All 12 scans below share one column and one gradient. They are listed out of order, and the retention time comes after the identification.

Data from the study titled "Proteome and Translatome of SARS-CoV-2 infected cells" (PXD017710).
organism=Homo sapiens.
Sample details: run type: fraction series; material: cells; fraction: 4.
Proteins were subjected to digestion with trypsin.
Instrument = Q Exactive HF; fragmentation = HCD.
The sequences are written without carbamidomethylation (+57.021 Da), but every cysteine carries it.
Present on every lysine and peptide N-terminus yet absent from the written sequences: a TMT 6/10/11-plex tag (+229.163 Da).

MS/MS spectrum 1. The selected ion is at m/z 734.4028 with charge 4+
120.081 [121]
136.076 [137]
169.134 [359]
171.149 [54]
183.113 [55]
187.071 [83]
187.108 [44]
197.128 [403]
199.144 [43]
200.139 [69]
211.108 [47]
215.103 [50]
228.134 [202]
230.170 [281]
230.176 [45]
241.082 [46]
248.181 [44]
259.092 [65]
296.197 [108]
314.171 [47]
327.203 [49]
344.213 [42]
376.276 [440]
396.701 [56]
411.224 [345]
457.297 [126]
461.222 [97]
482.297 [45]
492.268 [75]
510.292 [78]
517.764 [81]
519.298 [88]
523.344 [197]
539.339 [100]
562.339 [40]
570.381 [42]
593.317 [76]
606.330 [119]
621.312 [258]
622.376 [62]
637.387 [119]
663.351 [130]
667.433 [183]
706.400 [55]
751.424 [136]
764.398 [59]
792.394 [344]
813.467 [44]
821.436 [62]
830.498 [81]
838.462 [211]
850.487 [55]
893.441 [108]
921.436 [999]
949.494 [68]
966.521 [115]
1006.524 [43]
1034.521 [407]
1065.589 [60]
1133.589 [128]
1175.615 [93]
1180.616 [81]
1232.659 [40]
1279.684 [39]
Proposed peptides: {"STTSGEELVVQVPVVDVQSNNFK": 0.99}
Marked peaks: 376.28 (y1) | 523.34 (y2) | 637.39 (y3) | 751.42 (y4) | 838.46 (y5) | 966.52 (y6) | 1065.59 (y7) | 1180.62 (y8) | 1279.68 (y9) | 519.30 (b3) | 606.33 (b4) | 663.35 (b5) | 792.39 (b6) | 921.44 (b7) | 1034.52 (b8) | 1133.59 (b9) | 1232.66 (b10) | 821.44 (y5-17) | 411.22 (y5-17^2) | 949.49 (y6-17) | 764.40 (a6) | 893.44 (a7) | 1006.52 (a8) | 169.13 (internal VP-28) | 171.15 (internal VV-28) | 187.07 (internal GE) | 187.11 (internal VD-28) | 197.13 (internal VP) | 199.14 (internal VV) | 200.14 (internal VQ-28) | 215.10 (internal VD) | 228.13 (internal VQ) | 241.08 (internal EE-18) | 259.09 (internal EE) | 296.20 (internal VPV) | 314.17 (internal VVD) | 327.20 (internal VVQ) | 510.29 (internal PVVDV) | 120.08 (immonium F) | 230.17 (cleaved tag)
Retention time: 116.3 min

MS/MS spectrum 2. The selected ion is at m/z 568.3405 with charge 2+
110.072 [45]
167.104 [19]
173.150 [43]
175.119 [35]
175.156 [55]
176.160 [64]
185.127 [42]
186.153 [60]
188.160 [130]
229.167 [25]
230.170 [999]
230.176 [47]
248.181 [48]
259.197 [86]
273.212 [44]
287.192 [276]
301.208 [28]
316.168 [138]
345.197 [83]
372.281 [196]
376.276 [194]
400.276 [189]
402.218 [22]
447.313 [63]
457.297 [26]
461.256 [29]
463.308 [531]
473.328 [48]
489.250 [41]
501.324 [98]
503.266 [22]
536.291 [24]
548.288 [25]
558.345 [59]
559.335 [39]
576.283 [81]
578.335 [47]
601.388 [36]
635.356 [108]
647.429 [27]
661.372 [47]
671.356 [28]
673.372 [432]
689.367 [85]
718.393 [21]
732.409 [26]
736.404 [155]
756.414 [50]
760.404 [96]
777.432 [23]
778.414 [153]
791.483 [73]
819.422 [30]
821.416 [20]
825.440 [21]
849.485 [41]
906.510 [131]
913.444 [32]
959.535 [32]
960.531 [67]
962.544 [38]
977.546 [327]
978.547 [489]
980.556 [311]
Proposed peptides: {"GLTGDSK": 0.99}
Marked peaks: 376.28 (y1) | 463.31 (y2) | 578.34 (y3) | 635.36 (y4) | 736.40 (y5) | 849.49 (y6) | 287.19 (b1) | 400.28 (b2) | 501.32 (b3) | 558.35 (b4) | 673.37 (b5) | 760.40 (b6) | 718.39 (y5-18) | 259.20 (a1) | 372.28 (a2) | 473.33 (a3) | 732.41 (a6) | 559.34 (parent-18^2) | 230.17 (cleaved tag)
Retention time: 23.3 min

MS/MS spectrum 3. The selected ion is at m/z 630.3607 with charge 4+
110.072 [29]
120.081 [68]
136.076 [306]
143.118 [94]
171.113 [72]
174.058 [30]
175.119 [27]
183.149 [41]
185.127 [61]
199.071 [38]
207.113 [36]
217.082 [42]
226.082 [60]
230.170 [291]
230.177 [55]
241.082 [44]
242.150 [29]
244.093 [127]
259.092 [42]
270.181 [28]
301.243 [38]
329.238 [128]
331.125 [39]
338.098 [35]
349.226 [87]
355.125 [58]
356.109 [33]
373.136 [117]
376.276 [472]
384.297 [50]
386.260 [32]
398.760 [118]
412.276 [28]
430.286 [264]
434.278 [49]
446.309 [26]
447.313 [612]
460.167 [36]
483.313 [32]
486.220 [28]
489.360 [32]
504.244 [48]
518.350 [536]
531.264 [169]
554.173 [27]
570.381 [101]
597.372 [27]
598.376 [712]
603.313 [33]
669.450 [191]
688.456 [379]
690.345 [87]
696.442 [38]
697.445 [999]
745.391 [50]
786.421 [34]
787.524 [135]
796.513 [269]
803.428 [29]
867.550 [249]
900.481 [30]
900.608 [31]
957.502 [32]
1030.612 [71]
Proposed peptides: {"VTPAVVAYSENEEIVGLAAK": 0.99}
Marked peaks: 376.28 (y1) | 447.31 (y2) | 518.35 (y3) | 688.46 (y5) | 787.52 (y6) | 900.61 (y7) | 329.24 (b1) | 430.29 (b2) | 598.38 (b4) | 697.45 (b5) | 796.51 (b6) | 867.55 (b7) | 1030.61 (b8) | 412.28 (b2-18) | 301.24 (a1) | 570.38 (a4) | 669.45 (a5) | 143.12 (internal AV-28) | 171.11 (internal AV) | 185.13 (internal LA) | 199.07 (internal SE-18) | 217.08 (internal SE) | 226.08 (internal EN-18) | 241.08 (internal EE-18) | 242.15 (internal GLA) | 244.09 (internal EN) | 259.09 (internal EE) | 270.18 (internal AVV) | 331.13 (internal SEN) | 355.13 (internal ENE-18) | 373.14 (internal ENE) | 460.17 (internal SENE) | 486.22 (internal NEEI) | 136.08 (immonium Y) | 230.17 (cleaved tag)
Retention time: 119.9 min

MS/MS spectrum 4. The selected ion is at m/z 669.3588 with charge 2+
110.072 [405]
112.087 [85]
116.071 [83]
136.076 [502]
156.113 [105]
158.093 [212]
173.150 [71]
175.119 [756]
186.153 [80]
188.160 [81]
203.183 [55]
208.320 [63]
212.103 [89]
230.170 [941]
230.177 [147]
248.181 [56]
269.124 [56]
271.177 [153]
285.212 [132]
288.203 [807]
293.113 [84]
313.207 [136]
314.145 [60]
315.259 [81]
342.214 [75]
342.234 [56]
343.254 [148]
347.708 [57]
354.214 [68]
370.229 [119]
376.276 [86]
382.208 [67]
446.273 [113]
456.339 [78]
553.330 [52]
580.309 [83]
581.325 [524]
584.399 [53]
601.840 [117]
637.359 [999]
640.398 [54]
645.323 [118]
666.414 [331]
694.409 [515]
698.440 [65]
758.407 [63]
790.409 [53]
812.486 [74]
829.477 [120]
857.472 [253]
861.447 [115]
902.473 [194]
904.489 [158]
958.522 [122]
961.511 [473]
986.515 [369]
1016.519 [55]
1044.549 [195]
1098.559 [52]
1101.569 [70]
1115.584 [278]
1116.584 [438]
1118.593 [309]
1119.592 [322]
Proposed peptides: {"M[+15.9949]GPNIYELR": 0.99}
Marked peaks: 175.12 (y1) | 288.20 (y2) | 580.31 (y4) | 904.49 (y7) | 961.51 (y8) | 645.32 (b4) | 758.41 (b5) | 158.09 (y1-17) | 271.18 (y2-17) | 790.41 (y6-17) | 370.23 (b2-64) | 581.33 (b4-64) | 694.41 (b5-64) | 857.47 (b6-64) | 986.52 (b7-64) | 637.36 (parent-64^2) | 269.12 (internal GPN) | 382.21 (internal GPNI) | 112.09 (immonium R-17) | 136.08 (immonium Y) | 230.17 (cleaved tag)
Retention time: 55.1 min

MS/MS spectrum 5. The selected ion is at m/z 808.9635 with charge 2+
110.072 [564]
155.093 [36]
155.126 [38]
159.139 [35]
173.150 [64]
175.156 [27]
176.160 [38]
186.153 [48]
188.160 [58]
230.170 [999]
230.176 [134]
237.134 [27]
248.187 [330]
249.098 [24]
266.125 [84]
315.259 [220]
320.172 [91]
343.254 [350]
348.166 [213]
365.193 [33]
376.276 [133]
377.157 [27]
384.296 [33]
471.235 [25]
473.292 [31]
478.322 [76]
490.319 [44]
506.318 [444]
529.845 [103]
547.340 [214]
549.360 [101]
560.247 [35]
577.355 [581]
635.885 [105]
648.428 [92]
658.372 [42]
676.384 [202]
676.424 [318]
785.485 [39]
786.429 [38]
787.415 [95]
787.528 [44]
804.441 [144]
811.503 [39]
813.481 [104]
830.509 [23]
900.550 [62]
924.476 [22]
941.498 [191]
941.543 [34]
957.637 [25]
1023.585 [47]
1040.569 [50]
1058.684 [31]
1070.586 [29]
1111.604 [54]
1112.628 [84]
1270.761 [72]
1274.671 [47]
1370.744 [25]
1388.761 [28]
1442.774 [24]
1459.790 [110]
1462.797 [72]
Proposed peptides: {"LYAVHQEGNK": 0.99}
Marked peaks: 376.28 (y1) | 490.32 (y2) | 547.34 (y3) | 676.38 (y4) | 804.44 (y5) | 941.50 (y6) | 1040.57 (y7) | 1111.60 (y8) | 1274.67 (y9) | 343.25 (b1) | 506.32 (b2) | 577.36 (b3) | 676.42 (b4) | 813.48 (b5) | 941.54 (b6) | 1070.59 (b7) | 473.29 (y2-17) | 658.37 (y4-18) | 786.43 (y5-18) | 787.42 (y5-17) | 924.48 (y6-17) | 315.26 (a1) | 478.32 (a2) | 549.36 (a3) | 648.43 (a4) | 785.49 (a5) | 237.13 (internal VH) | 266.13 (internal HQ) | 365.19 (internal VHQ) | 471.24 (internal YAVH) | 110.07 (immonium H) | 230.17 (cleaved tag)
Retention time: 30.9 min

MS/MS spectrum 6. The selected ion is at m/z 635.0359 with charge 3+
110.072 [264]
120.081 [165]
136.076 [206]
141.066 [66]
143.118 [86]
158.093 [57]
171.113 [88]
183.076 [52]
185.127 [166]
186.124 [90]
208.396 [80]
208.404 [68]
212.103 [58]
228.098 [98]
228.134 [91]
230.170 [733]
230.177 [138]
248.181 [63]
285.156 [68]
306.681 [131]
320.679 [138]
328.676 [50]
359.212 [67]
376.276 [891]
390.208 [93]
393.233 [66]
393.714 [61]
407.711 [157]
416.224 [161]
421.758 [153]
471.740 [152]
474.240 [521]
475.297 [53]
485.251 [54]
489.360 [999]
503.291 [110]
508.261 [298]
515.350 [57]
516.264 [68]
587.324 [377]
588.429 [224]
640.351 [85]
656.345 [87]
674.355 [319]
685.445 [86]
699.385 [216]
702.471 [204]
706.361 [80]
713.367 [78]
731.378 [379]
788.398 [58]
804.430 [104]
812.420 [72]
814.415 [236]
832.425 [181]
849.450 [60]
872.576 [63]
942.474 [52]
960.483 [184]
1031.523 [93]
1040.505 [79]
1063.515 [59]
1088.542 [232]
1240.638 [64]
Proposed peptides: {"EDLSGTQAGLNVIK": 0.99}
Marked peaks: 376.28 (y1) | 489.36 (y2) | 588.43 (y3) | 702.47 (y4) | 872.58 (y6) | 359.21 (b1) | 474.24 (b2) | 587.32 (b3) | 674.36 (b4) | 731.38 (b5) | 832.43 (b6) | 960.48 (b7) | 1031.52 (b8) | 1088.54 (b9) | 685.45 (y4-17) | 656.35 (b4-18) | 713.37 (b5-18) | 814.42 (b6-18) | 942.47 (b7-18) | 804.43 (a6) | 143.12 (internal GL-28) | 171.11 (internal GL) | 228.13 (internal LN) | 285.16 (internal GLN) | 230.17 (cleaved tag)
Retention time: 80.1 min

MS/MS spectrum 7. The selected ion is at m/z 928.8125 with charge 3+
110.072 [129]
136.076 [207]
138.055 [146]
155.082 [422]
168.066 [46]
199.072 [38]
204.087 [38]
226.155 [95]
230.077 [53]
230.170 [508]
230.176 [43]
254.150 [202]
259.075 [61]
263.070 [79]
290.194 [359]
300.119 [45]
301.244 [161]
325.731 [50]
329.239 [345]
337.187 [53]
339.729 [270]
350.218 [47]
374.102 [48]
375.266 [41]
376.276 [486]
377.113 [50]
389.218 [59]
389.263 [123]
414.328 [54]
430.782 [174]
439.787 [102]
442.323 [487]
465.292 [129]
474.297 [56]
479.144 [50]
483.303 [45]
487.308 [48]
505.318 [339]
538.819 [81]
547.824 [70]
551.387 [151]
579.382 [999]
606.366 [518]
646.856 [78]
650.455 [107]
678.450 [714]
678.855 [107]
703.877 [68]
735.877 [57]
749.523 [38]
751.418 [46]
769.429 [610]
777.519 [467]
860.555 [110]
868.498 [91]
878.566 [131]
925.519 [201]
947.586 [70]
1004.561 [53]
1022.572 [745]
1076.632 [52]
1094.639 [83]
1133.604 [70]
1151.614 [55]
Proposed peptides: {"VIHVVTSEM[+15.9949]DNYEPGVYTEK": 0.99}
Marked peaks: 376.28 (y1) | 505.32 (y2) | 606.37 (y3) | 769.43 (y4) | 868.50 (y5) | 925.52 (y6) | 1022.57 (y7) | 1151.61 (y8) | 329.24 (b1) | 442.32 (b2) | 579.38 (b3) | 290.19 (b3^2) | 678.45 (b4) | 339.73 (b4^2) | 777.52 (b5) | 389.26 (b5^2) | 878.57 (b6) | 439.79 (b6^2) | 483.30 (b7^2) | 1094.64 (b8) | 547.82 (b8^2) | 678.86 (b10^2) | 735.88 (b11^2) | 487.31 (y2-18) | 751.42 (y4-18) | 1004.56 (y7-18) | 1133.60 (y8-18) | 860.56 (b6-18) | 430.78 (b6-18^2) | 947.59 (b7-18) | 474.30 (b7-18^2) | 1076.63 (b8-18) | 538.82 (b8-18^2) | 301.24 (a1) | 414.33 (a2) | 551.39 (a3) | 650.46 (a4) | 749.52 (a5) | 155.08 (internal PG) | 230.08 (internal DN) | 254.15 (internal PGV) | 263.07 (internal M[+15.9949]D) | 350.22 (internal IHV) | 377.11 (internal M[+15.9949]DN) | 479.14 (internal SEM[+15.9949]D) | 110.07 (immonium H) | 136.08 (immonium Y) | 230.17 (cleaved tag)
Retention time: 76.8 min

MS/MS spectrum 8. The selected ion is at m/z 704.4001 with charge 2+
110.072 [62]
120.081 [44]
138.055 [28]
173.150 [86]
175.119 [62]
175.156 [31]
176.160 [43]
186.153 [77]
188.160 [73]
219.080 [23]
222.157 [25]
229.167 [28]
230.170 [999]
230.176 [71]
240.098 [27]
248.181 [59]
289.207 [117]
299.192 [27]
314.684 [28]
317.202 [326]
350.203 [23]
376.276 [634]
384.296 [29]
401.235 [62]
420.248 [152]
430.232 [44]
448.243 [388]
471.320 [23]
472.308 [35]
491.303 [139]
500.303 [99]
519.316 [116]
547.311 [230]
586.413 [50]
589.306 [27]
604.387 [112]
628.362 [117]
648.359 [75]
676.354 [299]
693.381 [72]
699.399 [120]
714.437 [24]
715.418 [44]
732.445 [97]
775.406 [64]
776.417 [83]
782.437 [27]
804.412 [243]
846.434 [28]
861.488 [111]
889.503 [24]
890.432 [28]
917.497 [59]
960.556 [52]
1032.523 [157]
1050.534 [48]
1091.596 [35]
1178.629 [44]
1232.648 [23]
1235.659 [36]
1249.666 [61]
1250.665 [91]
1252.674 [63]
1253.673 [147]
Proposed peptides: {"SMVEQLDK": 0.99}
Marked peaks: 376.28 (y1) | 491.30 (y2) | 604.39 (y3) | 732.45 (y4) | 861.49 (y5) | 960.56 (y6) | 1091.60 (y7) | 317.20 (b1) | 448.24 (b2) | 547.31 (b3) | 676.35 (b4) | 804.41 (b5) | 917.50 (b6) | 1032.52 (b7) | 714.44 (y4-18) | 715.42 (y4-17) | 430.23 (b2-18) | 289.21 (a1) | 420.25 (a2) | 519.32 (a3) | 648.36 (a4) | 776.42 (a5) | 889.50 (a6) | 230.17 (cleaved tag)
Probably mixed in: NGVQAM[+15.9949]VEFDSVQSAQR [z=3] - 175.12 (y1) | 401.24 (b2) | 500.30 (b3) | 589.31 (y5) | 628.36 (b4) | 699.40 (b5) | 775.41 (y7) | 846.43 (b6) | 890.43 (y8)
Retention time: 56.6 min

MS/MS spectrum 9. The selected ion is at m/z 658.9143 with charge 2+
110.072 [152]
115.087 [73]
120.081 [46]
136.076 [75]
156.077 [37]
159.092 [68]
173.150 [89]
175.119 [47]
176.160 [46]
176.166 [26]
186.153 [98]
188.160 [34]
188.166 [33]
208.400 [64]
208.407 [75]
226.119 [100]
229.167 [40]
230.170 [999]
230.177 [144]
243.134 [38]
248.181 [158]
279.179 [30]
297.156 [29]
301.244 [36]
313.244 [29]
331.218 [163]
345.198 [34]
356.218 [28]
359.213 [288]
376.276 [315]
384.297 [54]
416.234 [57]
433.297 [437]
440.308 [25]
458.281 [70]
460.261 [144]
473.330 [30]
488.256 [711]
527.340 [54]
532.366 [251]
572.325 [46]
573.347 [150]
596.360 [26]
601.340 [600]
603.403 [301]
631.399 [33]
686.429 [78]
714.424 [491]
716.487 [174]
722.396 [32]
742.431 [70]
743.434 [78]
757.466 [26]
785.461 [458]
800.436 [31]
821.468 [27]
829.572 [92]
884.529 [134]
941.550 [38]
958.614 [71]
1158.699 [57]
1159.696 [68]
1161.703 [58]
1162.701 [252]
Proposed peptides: {"EELLAVGK": 0.99}
Marked peaks: 376.28 (y1) | 433.30 (y2) | 532.37 (y3) | 603.40 (y4) | 716.49 (y5) | 829.57 (y6) | 958.61 (y7) | 359.21 (b1) | 488.26 (b2) | 601.34 (b3) | 714.42 (b4) | 785.46 (b5) | 884.53 (b6) | 941.55 (b7) | 331.22 (a1) | 460.26 (a2) | 573.35 (a3) | 686.43 (a4) | 757.47 (a5) | 243.13 (internal EL) | 356.22 (internal ELL) | 230.17 (cleaved tag)
Retention time: 72.0 min

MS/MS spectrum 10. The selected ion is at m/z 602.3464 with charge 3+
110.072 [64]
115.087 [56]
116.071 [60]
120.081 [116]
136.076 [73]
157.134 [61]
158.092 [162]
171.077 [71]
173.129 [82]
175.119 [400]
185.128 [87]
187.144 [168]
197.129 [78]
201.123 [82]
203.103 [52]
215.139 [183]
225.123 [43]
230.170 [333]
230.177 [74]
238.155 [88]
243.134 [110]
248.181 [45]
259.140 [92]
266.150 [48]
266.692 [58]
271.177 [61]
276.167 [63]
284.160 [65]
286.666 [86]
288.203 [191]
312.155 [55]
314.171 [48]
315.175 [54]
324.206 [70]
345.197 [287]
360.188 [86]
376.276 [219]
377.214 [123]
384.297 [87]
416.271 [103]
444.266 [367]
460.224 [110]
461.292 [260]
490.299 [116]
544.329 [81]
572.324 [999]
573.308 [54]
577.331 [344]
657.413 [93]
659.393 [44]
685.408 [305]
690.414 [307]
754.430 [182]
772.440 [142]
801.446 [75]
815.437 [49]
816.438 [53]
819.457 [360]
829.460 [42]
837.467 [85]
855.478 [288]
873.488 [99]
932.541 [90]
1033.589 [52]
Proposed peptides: {"DVQLSTIELSITTR": 0.99}
Marked peaks: 175.12 (y1) | 276.17 (y2) | 377.21 (y3) | 490.30 (y4) | 577.33 (y5) | 690.41 (y6) | 819.46 (y7) | 932.54 (y8) | 1033.59 (y9) | 345.20 (b1) | 444.27 (b2) | 572.32 (b3) | 685.41 (b4) | 772.44 (b5) | 873.49 (b6) | 158.09 (y1-17) | 259.14 (y2-17) | 360.19 (y3-17) | 801.45 (y7-18) | 754.43 (b5-18) | 855.48 (b6-18) | 416.27 (a2) | 544.33 (a3) | 657.41 (a4) | 173.13 (internal LS-28) | 187.14 (internal TI-28) | 197.13 (internal TI-18) | 201.12 (internal LS) | 203.10 (internal TT) | 215.14 (internal TI) | 225.12 (internal IE-18) | 243.13 (internal IE) | 230.17 (cleaved tag)
Retention time: 107.0 min

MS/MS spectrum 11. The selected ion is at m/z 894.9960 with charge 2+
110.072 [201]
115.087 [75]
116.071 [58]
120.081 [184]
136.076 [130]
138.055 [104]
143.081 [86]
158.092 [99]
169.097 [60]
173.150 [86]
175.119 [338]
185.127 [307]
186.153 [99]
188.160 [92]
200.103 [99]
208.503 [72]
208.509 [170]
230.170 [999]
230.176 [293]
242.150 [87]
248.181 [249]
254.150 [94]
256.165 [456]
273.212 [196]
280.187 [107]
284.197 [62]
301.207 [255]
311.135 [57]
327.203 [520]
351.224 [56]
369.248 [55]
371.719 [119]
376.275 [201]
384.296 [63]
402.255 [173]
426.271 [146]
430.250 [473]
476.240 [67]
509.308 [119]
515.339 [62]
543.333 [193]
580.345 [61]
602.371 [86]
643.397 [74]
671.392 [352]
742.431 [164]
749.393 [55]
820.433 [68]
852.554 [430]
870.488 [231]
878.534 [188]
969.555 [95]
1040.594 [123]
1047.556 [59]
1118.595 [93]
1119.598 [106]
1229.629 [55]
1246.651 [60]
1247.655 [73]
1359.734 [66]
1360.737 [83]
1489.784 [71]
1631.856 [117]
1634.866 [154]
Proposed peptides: {"AELQAQVAFLQGER": 0.99}
Marked peaks: 175.12 (y1) | 749.39 (y6) | 820.43 (y7) | 1047.56 (y9) | 1118.60 (y10) | 1246.65 (y11) | 1359.73 (y12) | 301.21 (b1) | 430.25 (b2) | 543.33 (b3) | 671.39 (b4) | 742.43 (b5) | 870.49 (b6) | 969.56 (b7) | 1040.59 (b8) | 158.09 (y1-17) | 1229.63 (y11-17) | 273.21 (a1) | 402.26 (a2) | 515.34 (a3) | 643.40 (a4) | 120.08 (immonium F) | 230.17 (cleaved tag) | 1119.60 (y10+i) | 1247.66 (y11+i) | 1360.74 (y12+i)
Retention time: 89.8 min

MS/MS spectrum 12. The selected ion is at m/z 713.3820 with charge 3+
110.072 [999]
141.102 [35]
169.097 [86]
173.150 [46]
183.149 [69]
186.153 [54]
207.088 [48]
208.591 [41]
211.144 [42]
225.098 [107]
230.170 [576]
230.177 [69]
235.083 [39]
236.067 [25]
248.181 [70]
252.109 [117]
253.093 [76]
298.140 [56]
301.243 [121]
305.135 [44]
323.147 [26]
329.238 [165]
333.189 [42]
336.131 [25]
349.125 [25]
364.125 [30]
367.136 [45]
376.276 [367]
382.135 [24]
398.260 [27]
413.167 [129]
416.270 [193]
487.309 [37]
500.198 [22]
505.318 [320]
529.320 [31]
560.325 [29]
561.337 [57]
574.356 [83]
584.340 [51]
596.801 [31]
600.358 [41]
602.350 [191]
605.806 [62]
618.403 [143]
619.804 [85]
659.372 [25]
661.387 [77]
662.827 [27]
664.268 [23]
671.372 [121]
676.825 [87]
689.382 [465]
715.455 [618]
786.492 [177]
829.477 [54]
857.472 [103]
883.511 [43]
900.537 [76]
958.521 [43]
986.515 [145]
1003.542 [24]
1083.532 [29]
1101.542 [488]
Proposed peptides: {"VSWSPAEDHNAPIEK": 0.99}
Marked peaks: 376.28 (y1) | 505.32 (y2) | 618.40 (y3) | 715.46 (y4) | 786.49 (y5) | 900.54 (y6) | 329.24 (b1) | 416.27 (b2) | 602.35 (b3) | 689.38 (b4) | 857.47 (b6) | 986.52 (b7) | 1101.54 (b8) | 619.80 (b9^2) | 676.83 (b10^2) | 487.31 (y2-18) | 883.51 (y6-17) | 398.26 (b2-18) | 584.34 (b3-18) | 671.37 (b4-18) | 1083.53 (b8-18) | 301.24 (a1) | 574.36 (a3) | 661.39 (a4) | 829.48 (a6) | 958.52 (a7) | 141.10 (internal PA-28) | 169.10 (internal PA) | 183.15 (internal PI-28) | 211.14 (internal PI) | 225.10 (internal DH-28) | 252.11 (internal HN) | 253.09 (internal DH) | 298.14 (internal PAE) | 323.15 (internal HNA) | 364.13 (internal EDH-18) | 367.14 (internal DHN) | 382.14 (internal EDH) | 413.17 (internal PAED) | 664.27 (internal PAEDHN) | 110.07 (immonium H) | 230.17 (cleaved tag)
Retention time: 63.6 min